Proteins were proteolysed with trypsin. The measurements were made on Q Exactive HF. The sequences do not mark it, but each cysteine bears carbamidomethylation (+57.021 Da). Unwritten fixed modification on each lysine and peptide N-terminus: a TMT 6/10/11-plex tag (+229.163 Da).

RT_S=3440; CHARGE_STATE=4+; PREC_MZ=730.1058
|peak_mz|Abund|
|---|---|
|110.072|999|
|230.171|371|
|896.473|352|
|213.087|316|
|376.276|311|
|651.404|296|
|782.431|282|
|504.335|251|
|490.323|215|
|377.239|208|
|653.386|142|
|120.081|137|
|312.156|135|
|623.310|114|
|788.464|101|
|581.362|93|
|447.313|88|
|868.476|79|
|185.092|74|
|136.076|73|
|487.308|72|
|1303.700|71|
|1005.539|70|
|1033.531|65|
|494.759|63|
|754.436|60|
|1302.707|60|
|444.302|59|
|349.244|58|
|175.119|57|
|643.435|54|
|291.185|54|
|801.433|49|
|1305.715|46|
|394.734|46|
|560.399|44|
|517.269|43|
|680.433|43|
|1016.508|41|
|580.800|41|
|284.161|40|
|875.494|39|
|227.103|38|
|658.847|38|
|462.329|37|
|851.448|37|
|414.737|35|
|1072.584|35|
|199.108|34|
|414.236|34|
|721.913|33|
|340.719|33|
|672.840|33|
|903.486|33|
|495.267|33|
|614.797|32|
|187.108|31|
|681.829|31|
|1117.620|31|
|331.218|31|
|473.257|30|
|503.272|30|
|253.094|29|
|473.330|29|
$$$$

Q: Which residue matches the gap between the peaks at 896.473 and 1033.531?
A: The gap amounts to 137.058; the matching residue is histidine (H) at residue mass 137.059.

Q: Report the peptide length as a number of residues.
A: Residue count: 20.

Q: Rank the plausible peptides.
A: FIYENHPDVFSDSSM(+15.99)DHFQK (confidence 99%)

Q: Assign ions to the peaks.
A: 376.28 = y(1), 504.34 = y(2), 651.40 = y(3), 788.46 = y(4), 394.73 = y(4)^2+, 903.49 = y(5), 377.24 = b(1), 490.32 = b(2), 653.39 = b(3), 782.43 = b(4), 896.47 = b(5), 1033.53 = b(6), 517.27 = b(6)^2+, 623.31 = b(8)^2+, 672.84 = b(9)^2+, 487.31 = y(2)-NH3, 1016.51 = b(6)-NH3, 614.80 = b(8)-NH3^2+, 349.24 = a(1), 462.33 = a(2), 754.44 = a(4), 868.48 = a(5), 1005.54 = a(6), 185.09 = PD-CO internal, 213.09 = PD internal, 253.09 = DH internal, 312.16 = PDV internal, 110.07 = H immonium, 120.08 = F immonium, 136.08 = Y immonium, 230.17 = cleaved tag
Probable co-eluting peptide: NELSGALTGLTR (2+), giving 175.12 = y(1), 473.26 = b(2), 801.43 = b(6), 875.49 = y(9), 1072.58 = b(9), 1117.62 = y(11)